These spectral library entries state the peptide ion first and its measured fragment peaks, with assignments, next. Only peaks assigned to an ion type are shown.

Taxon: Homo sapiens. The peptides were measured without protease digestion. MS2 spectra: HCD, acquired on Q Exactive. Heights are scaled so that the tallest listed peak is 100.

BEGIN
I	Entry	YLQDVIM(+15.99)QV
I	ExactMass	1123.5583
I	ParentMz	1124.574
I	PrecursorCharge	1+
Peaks
136.077: 30 = immonium Y
228.136: 17 = y_2-H2O
244.094: 30 = int(QD)
246.146: 36 = y_2
249.162: 15 = a_2
261.129: 38 = int(IM(+15.99))
276.103: 43 = int(M(+15.99)Q)
277.157: 26 = b_2
328.189: 21 = int(DVI)
343.164: 35 = int(QDV)
357.179: 22 = int(LQD)
389.187: 24 = int(IM(+15.99)Q)
393.183: 100 = y_3
405.216: 29 = b_3
456.248: 30 = int(LQDV)
475.226: 19 = int(DVIM(+15.99))
489.242: 14 = y_4-NH3
506.269: 40 = y_4
520.244: 94 = b_4
591.318: 71 = a_5
601.302: 17 = b_5-H2O
602.287: 17 = b_5-NH3
619.313: 92 = b_5
732.399: 36 = b_6
815.435: 17 = b_7-CH4SO
879.432: 23 = b_7
END
Reliability: very strong, 99%

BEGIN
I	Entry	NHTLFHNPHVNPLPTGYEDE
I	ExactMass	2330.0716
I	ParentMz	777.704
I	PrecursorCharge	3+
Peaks
193.098: 17 = int(GY-CO)
221.094: 12 = int(GY)
235.084: 10 = b_2-NH3
238.120: 13 = int(PTG-H2O)
245.079: 29 = y_2-H2O
252.111: 38 = b_2
256.131: 11 = int(PTG)
263.089: 66 = y_2
353.159: 11 = b_3
374.122: 9 = y_3-H2O
448.233: 10 = b_4-H2O
548.239: 19 = int(PTGYE)
549.769: 14 = b_9++
599.303: 14 = b_10++
613.312: 11 = b_5
647.815: 13 = b_11-NH3++
656.325: 73 = b_11++
663.266: 26 = int(PTGYED)
704.852: 34 = b_12++
752.389: 10 = b_13-H2O++
752.884: 18 = b_13-NH3++
761.394: 100 = b_13++
810.321: 42 = y_7
851.441: 10 = b_15-H2O++
864.417: 20 = b_7
879.951: 13 = b_16-H2O++
880.449: 16 = b_16-NH3++
888.957: 36 = b_16++
970.488: 20 = b_17++
1035.011: 15 = b_18++
1197.600: 18 = b_10
1311.645: 17 = b_11
1521.783: 18 = b_13
END
Reliability: very strong, 99%